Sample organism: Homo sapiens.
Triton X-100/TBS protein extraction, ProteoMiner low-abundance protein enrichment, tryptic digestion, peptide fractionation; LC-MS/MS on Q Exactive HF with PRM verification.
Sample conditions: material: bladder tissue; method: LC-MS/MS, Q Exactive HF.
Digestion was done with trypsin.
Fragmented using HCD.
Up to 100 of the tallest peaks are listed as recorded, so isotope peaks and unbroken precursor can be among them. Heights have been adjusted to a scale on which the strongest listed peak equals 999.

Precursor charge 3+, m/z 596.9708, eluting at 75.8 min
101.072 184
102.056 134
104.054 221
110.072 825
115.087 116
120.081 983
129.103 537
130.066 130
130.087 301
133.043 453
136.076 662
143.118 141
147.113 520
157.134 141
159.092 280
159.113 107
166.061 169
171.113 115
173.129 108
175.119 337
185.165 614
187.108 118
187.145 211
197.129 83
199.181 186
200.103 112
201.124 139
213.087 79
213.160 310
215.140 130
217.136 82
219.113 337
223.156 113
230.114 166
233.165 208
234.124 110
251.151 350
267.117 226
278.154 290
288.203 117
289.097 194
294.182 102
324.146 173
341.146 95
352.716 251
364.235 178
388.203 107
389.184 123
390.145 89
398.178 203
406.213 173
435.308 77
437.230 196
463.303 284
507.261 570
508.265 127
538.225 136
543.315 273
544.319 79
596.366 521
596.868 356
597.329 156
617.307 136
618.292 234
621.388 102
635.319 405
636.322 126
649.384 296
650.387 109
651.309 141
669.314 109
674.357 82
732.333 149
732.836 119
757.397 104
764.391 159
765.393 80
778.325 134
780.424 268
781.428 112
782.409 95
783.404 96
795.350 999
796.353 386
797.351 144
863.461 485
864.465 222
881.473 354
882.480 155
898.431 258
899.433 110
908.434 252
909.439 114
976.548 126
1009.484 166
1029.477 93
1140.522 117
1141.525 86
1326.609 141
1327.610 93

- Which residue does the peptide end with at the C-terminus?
  It is lysine (K).

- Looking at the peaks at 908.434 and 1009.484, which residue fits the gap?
  The spacing of 101.050 matches threonine (T), whose residue mass is 101.048.

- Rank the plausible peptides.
  VLIHWMTLC[+57.0215]QTQMK - secure

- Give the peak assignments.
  {"147.11": "y1", "278.15": "y2", "406.21": "y3", "507.26": "y4", "635.32": "y5", "795.35": "y6", "398.18": "y6++", "908.43": "y7", "1009.48": "y8", "1140.52": "y9", "1326.61": "y10", "732.33": "y11++", "213.16": "b2", "463.30": "b4", "649.38": "b5", "780.42": "b6", "881.47": "b7", "129.10": "y1-H2O", "130.09": "y1-NH3", "388.20": "y3-H2O", "389.18": "y3-NH3", "617.31": "y5-H2O", "618.29": "y5-NH3", "778.33": "y6-NH3", "863.46": "b7-H2O", "976.55": "b8-H2O", "185.17": "a2", "435.31": "a4", "621.39": "a5", "187.15": "int TL-CO", "197.13": "int TL-H2O", "215.14": "int TL", "223.16": "int IH-CO", "230.11": "int QT", "251.15": "int IH", "289.10": "int C[+57.0215]Q", "324.15": "int HW", "364.24": "int LIH", "390.15": "int C[+57.0215]QT", "437.23": "int IHW", "101.07": "imm(Q)", "104.05": "imm(M)", "110.07": "imm(H)", "133.04": "imm(C(cam))", "159.09": "imm(W)", "508.27": "y4 13C", "636.32": "y5 13C", "650.39": "b5 13C", "732.84": "y11++ 13C", "781.43": "b6 13C", "796.35": "y6 13C", "797.35": "y6 13C2", "864.47": "b7-H2O 13C", "882.48": "b7 13C", "909.44": "y7 13C", "1141.53": "y9 13C", "1327.61": "y10 13C"}